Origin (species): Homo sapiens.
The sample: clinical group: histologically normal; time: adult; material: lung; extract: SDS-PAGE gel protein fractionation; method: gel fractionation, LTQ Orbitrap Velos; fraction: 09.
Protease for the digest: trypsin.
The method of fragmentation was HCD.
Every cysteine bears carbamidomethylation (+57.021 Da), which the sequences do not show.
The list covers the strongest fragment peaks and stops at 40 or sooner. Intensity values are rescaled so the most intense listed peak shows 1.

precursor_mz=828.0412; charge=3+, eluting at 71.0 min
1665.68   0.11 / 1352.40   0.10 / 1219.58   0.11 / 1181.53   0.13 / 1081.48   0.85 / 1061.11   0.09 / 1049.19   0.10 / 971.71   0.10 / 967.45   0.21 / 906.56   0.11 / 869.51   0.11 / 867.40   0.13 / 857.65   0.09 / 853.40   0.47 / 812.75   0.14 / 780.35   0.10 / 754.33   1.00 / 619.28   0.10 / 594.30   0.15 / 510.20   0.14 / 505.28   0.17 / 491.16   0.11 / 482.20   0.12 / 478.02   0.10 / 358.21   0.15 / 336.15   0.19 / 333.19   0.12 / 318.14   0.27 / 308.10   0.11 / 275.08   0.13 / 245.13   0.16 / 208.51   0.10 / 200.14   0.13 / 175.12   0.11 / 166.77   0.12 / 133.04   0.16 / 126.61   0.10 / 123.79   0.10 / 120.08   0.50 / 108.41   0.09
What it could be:
  [Carbamyl]-FSTMPFLFCNINNVCNFASR (probable)
Modified residues: carbamylation on the N-terminus | Calculated monoisotopic mass: 2481.1028 Da | From protein: Collagen alpha-1(IV) chain (COL4A1, P02462) | Protein positions: 1497-1516 | Organism: Homo sapiens | Order taken from the database: F1-M4, P5-F6, F8-I11, V14-C15, N16-F17, A18-S19
Fragment ions:
120.08  imm(F)
133.04  imm(C(cam))
175.12  y1
245.13  y2-NH3
275.08  int. CN
308.10  int. FC
333.19  y3
358.21  int. PFL
482.20  a4
505.28  int. PFLF
510.20  b4
594.30  y5
754.33  b6
853.40  y7
867.40  b7
967.45  y8
1081.48  y9